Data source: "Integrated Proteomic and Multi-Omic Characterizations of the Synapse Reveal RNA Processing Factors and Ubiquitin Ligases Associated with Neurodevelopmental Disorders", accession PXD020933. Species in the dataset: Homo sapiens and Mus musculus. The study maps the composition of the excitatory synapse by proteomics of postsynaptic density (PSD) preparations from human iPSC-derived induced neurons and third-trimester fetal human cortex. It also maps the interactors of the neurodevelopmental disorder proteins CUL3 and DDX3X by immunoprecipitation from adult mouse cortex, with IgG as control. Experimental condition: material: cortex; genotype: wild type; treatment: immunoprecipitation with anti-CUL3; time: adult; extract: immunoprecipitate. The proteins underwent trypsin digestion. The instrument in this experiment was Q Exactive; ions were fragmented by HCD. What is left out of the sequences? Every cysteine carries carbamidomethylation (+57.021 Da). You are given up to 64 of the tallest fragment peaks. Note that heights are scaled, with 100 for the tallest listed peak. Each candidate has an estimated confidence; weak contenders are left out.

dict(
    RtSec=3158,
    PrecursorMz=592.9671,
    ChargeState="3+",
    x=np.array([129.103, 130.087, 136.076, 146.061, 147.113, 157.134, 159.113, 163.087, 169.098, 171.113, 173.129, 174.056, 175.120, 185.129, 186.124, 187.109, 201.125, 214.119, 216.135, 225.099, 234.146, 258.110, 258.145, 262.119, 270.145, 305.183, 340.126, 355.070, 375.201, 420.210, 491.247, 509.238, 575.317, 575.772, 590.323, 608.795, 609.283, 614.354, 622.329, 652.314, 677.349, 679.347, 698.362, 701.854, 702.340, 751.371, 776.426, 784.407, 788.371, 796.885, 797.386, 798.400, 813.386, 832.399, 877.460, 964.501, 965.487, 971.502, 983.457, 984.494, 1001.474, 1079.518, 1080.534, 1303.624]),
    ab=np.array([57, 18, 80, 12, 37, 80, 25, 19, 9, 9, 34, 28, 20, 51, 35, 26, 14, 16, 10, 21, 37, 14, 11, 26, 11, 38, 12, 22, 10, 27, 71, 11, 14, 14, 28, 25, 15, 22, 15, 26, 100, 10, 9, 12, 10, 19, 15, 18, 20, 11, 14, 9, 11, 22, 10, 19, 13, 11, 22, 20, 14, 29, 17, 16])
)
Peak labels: 147.113 (y1); 234.146 (y2); 305.183 (y3); 420.210 (y4); 491.247 (y5); 590.323 (y6); 677.349 (y7); 776.426 (y8); 877.460 (y9); 964.501 (y10); 1079.518 (y11); 608.795 (y12²⁺); 1303.624 (y13); 652.314 (y13²⁺); 701.854 (y14²⁺); 796.885 (y15²⁺); 832.399 (y16²⁺); 185.129 (b2); 375.201 (b3); 698.362 (b6); 813.386 (b7); 1001.474 (b9); 679.347 (b13²⁺); 129.103 (y1-H2O); 130.087 (y1-NH3); 216.135 (y2-H2O); 788.371 (y15-NH3²⁺); 983.457 (b9-H2O); 157.134 (a2); 159.113 (internal-VS-CO); 169.098 (internal-VS-H2O); 171.113 (internal-VA); 173.129 (internal-TV-CO); 187.109 (internal-VS); 201.125 (internal-TV); 225.099 (internal-SH); 258.110 (internal-ADA); 258.145 (internal-SVA); 262.119 (internal-AW[Trp->Kynurenin]); 340.126 (internal-SHD); 797.386 (y15²⁺ isotope)
Interpretation: LAW[Trp->Kynurenin]VSHDSTVSVADASK
Confidence: good, 90%
Close rivals: nothing close
PTMs: oxidation to kynurenine on W3 | Formula: C76H121N21O28 | Calculated mass: 1775.8690 Da | Error: +5.9 ppm | Matched intensity: 70% | Bonds covered: 16 of 16 | Observed mass: 1775.879 Da | Residues the ladder does not order: none